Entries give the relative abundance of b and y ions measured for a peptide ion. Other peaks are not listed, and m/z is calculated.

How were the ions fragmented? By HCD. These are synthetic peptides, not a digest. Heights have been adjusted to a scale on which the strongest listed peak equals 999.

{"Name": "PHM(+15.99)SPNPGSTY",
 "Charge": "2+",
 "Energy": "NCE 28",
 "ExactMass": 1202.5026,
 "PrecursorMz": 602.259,
 "ions": [[182.081, 210, "y(1)"], [235.119, 100, "b(2)"], [283.129, 529, "y(2)"], [340.645, 50, "b(6)^2"], [370.161, 60, "y(3)"], [382.154, 80, "b(3)"], [389.171, 60, "b(7)^2"], [417.682, 370, "b(8)^2"], [461.198, 180, "b(9)^2"], [469.186, 150, "b(4)"], [511.722, 90, "b(10)^2"], [524.235, 919, "y(5)"], [566.239, 20, "b(5)"], [638.278, 10, "y(6)"], [680.282, 999, "b(6)"], [735.331, 40, "y(7)"], [777.335, 20, "b(7)"], [822.363, 10, "y(8)"], [834.356, 220, "b(8)"], [921.388, 230, "b(9)"], [1022.436, 50, "b(10)"]]}

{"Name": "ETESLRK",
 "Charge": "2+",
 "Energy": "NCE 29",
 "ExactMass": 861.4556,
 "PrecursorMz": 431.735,
 "ions": [[147.113, 470, "y(1)"], [231.098, 170, "b(2)"], [252.169, 160, "y(4)^2"], [303.214, 220, "y(2)"], [316.690, 90, "y(5)^2"], [360.140, 20, "b(3)"], [367.214, 330, "y(6)^2"], [416.298, 260, "y(3)"], [503.330, 949, "y(4)"], [632.373, 999, "y(5)"], [716.357, 180, "b(6)"], [733.420, 160, "y(6)"]]}

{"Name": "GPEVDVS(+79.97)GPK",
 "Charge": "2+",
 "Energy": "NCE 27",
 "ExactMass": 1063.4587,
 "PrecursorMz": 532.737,
 "ions": [[147.113, 170, "y(1)"], [155.081, 789, "b(2)"], [244.166, 330, "y(2)"], [284.124, 999, "b(3)"], [301.187, 160, "y(3)"], [383.193, 210, "b(4)"], [468.185, 90, "y(4)"], [498.219, 110, "b(5)"], [504.226, 220, "y(9)^2"], [567.254, 100, "y(5)"], [682.281, 619, "y(6)"], [781.349, 579, "y(7)"], [910.392, 250, "y(8)"]]}

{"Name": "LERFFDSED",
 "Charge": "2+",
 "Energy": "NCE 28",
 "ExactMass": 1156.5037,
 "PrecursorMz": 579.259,
 "ions": [[134.045, 440, "y(1)"], [243.134, 70, "b(2)"], [263.087, 60, "y(2)"], [347.190, 20, "b(5)^2"], [350.119, 40, "y(3)"], [399.235, 100, "b(3)"], [404.703, 130, "b(6)^2"], [448.219, 90, "b(7)^2"], [512.740, 30, "b(8)^2"], [546.303, 110, "b(4)"], [693.372, 300, "b(5)"], [808.399, 999, "b(6)"], [895.431, 699, "b(7)"], [915.384, 120, "y(7)"], [1024.473, 390, "b(8)"], [1044.427, 80, "y(8)"]]}

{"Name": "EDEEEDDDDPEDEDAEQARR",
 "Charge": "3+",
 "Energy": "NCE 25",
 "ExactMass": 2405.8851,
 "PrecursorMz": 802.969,
 "ions": [[245.077, 90, "b(2)"], [365.701, 30, "y(6)^2"], [374.119, 100, "b(3)"], [487.736, 80, "y(8)^2"], [503.162, 60, "b(4)"], [609.771, 40, "y(10)^2"], [632.205, 50, "b(5)"], [658.297, 709, "y(11)^2"], [715.811, 280, "y(12)^2"], [773.324, 260, "y(13)^2"], [830.838, 500, "y(14)^2"], [888.351, 999, "y(15)^2"], [952.872, 649, "y(16)^2"], [1017.394, 350, "y(17)^2"], [1081.915, 150, "y(18)^2"]]}